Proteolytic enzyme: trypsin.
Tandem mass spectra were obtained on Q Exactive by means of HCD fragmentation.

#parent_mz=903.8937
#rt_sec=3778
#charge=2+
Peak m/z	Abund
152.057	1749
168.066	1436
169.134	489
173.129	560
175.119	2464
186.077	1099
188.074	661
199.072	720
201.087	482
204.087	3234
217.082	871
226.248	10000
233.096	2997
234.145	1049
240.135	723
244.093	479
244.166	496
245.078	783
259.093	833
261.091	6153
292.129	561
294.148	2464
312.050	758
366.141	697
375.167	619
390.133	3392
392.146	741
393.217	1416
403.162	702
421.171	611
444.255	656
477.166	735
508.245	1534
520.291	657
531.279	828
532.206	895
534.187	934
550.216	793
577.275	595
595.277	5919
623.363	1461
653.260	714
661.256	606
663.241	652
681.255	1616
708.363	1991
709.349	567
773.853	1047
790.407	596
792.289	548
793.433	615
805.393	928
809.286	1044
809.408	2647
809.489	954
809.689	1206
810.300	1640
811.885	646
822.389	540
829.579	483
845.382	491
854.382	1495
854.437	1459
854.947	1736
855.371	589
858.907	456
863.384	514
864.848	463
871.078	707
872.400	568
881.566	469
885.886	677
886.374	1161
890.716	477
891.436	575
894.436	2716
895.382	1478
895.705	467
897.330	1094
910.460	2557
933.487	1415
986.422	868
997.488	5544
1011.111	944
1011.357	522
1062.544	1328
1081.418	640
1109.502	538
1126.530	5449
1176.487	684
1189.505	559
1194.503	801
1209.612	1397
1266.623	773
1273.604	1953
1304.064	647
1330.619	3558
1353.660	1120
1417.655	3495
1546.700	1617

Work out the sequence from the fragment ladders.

Given a precursor m/z of 903.8937 and a charge of 2+, the neutral mass equals 1805.773 Da.

y series from the C-terminal end, starting value H2O + H+ (19.018):
y2 294.148: +275.130 = a gap consistent with F + Q, or K + M(+15.99)
y3 393.217: +99.069 = V
y4 508.245: +115.028 = D
y5 595.277: +87.032 = S
y6 708.363: +113.086 = L/I
y7 809.408: +101.045 = T
y8 910.460: +101.052 = T
y9 997.488: +87.028 = S
y10 1126.530: +129.042 = E
y11 1273.604: +147.074 = F
y12 1330.619: +57.015 = G
y13 1417.655: +87.036 = S
y14 1546.700: +129.045 = E
Step from the last y ion to MH+: 260.08 = a gap consistent with E + M

Series: b; read from: N-terminus; start: a proton (1.007):
b2 261.091: +260.084 = a gap consistent with E + M
b3 390.133: +129.042 = E
b4 477.166: +87.033 = S
b5 534.187: +57.021 = G
b6 681.255: +147.068 = F
b7 810.300: +129.045 = E
b8 897.330: +87.030 = S

From these steps alone: [gap 260.084]ESGFESTTLSDV[gap 275.130]. Any L could be I.

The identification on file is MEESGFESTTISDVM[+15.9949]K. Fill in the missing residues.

ME weighs 260.083, for the gap of 260.084.
M[+15.9949]K weighs 275.130, for the gap of 275.130.
The peptide's calculated mass is 1805.770 Da.

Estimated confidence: 0.99
Fragment assignments:
199.072 ES-H2O internal
217.082 ES internal
233.096 a2
259.093 EE internal
261.091 b2
292.129 SGF internal
294.148 y2
390.133 b3
393.217 y3
421.171 ESGF internal
477.166 b4
508.245 y4
531.279 y5-CH4SO
534.187 b5
595.277 y5
653.260 a6
663.241 b6-H2O
681.255 b6
708.363 y6
773.853 y14 2+
792.289 b7-H2O
809.408 y7
810.300 b7
895.382 p-NH3 2+
897.330 b8
910.460 y8
933.487 y9-CH4SO
997.488 y9
1081.418 b10-H2O
1109.502 y10-NH3
1126.530 y10
1194.503 b11-H2O
1266.623 y12-CH4SO
1273.604 y11
1330.619 y12
1353.660 y13-CH4SO
1417.655 y13
1546.700 y14